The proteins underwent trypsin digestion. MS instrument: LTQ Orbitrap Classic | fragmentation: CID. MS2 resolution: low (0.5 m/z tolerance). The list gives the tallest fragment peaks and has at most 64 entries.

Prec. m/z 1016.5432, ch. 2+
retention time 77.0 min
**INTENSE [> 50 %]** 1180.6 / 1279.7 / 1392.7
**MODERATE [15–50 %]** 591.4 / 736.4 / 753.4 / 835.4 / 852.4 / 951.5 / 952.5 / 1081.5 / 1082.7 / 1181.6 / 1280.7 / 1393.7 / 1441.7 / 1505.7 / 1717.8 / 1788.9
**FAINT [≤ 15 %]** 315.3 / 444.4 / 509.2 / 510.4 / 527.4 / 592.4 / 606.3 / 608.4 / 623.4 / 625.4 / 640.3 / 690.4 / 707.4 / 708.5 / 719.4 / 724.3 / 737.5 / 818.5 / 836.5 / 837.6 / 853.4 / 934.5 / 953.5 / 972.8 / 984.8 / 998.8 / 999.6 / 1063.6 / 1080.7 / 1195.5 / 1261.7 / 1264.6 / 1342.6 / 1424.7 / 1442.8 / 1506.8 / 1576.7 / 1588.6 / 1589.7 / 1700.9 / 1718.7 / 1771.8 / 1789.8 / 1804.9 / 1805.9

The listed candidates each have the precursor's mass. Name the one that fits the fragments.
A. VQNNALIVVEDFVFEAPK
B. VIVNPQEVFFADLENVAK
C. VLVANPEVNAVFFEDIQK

A fits best. Matched b and y fragment ions: 25 for A, 0 for B and 2 for C.

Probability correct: 99%
Fragment annotation:
mz,ion
315.3,y3+
444.4,y4+
509.2,b5-H2O+
510.4,b5-NH3+
527.4,b5+
591.4,y5+
592.4,y5+ M+1
623.4,b6-NH3+
640.3,b6+
690.4,y6+
736.4,b7-NH3+
737.5,b7-NH3+ M+1
753.4,b7+
835.4,b8-NH3+
836.5,b8-NH3+ M+1
837.6,y7+
852.4,b8+
853.4,b8+ M+1
934.5,y8-H2O+ or b9-NH3+
951.5,b9+
952.5,y8+
953.5,y8+ M+1
1080.7,b10+
1081.5,y9+
1082.7,y9+ M+1
1180.6,y10+
1181.6,y10+ M+1
1195.5,b11+
1261.7,y11-H2O+
1279.7,y11+
1280.7,y11+ M+1
1342.6,b12+
1392.7,y12+
1393.7,y12+ M+1
1424.7,b13-NH3+
1441.7,b13+
1442.8,b13+ M+1
1505.7,y13+
1506.8,y13+ M+1
1576.7,y14+
1700.9,b15-NH3+
1717.8,b15+
1718.7,b15+ M+1
1771.8,b16-NH3+
1788.9,b16+
1789.8,b16+ M+1
1804.9,y16+
1805.9,y16+ M+1